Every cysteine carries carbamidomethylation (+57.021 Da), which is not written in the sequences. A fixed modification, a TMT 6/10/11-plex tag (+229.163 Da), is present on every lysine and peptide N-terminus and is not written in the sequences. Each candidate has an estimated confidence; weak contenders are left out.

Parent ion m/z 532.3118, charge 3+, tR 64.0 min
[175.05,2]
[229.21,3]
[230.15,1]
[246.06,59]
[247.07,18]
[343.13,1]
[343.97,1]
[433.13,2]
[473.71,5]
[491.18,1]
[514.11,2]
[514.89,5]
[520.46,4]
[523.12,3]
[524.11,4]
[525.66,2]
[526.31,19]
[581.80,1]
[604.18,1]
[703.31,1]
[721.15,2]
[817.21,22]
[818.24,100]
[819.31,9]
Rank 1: FQVLSAATDGK
Est. probability: 60%
Close rivals: none of these [40%]
Identified fragments:
- 433.13: y2
- 473.71: b7(2+)
- 524.11: b8(2+)
- 526.31: precursor-H2O(3+)

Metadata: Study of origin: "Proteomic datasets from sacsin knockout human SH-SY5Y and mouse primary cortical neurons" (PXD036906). Species of origin: Mus musculus. Digestion enzyme: trypsin. Fragmented using CID. Fragment masses are of low resolution, good to about 0.5 m/z.